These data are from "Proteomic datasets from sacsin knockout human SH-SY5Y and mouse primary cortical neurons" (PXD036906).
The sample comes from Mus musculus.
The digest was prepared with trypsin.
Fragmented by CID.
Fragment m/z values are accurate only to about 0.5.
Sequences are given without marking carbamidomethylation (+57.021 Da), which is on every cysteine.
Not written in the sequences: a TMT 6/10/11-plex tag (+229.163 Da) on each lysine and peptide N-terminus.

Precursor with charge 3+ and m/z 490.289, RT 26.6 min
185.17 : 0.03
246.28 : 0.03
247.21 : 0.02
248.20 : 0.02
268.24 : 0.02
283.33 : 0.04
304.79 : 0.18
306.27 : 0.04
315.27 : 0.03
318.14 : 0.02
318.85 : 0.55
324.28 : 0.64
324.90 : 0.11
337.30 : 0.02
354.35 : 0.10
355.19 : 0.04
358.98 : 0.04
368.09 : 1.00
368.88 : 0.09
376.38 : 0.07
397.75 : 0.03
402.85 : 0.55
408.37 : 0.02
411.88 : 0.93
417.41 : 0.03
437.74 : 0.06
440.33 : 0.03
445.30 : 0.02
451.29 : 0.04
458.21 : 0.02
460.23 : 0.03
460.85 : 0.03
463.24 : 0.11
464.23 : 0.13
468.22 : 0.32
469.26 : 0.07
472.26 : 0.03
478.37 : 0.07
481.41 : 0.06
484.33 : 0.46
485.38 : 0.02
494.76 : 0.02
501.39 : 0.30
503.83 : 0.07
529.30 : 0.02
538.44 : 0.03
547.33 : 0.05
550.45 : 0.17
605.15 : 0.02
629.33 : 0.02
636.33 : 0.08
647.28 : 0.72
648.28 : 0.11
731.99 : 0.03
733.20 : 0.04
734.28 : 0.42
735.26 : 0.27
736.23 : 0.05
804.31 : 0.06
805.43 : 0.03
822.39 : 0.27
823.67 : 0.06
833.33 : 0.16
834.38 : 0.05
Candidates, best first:
  THPAVSPSSK (0.99)
Calculated mass: 1467.8451 Da
Cleavages seen: 7 of 9
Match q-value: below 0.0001
From protein: Ankyrin-2 (Ank2, Q8C8R3)
Position in protein: 1772-1781
Organism: Mus musculus
Precursor neutral mass: 1467.845 Da
Peaks accounted for:
- 376.38: y1
- 463.24: y2
- 550.45: y3
- 647.28: y4
- 324.28: y4++
- 734.28: y5
- 833.33: y6
- 417.41: y6++
- 501.39: y8++
- 468.22: b2
- 636.33: b4
- 318.85: b4++
- 822.39: b6
- 411.88: b6++
- 460.23: b7++
- 503.83: b8++
- 402.85: b6-H2O++
- 368.09: b5++ or y5++
- 484.33: parent-H2O+++
- 469.26: b2 isotope
- 648.28: y4 isotope
- 834.38: y6 isotope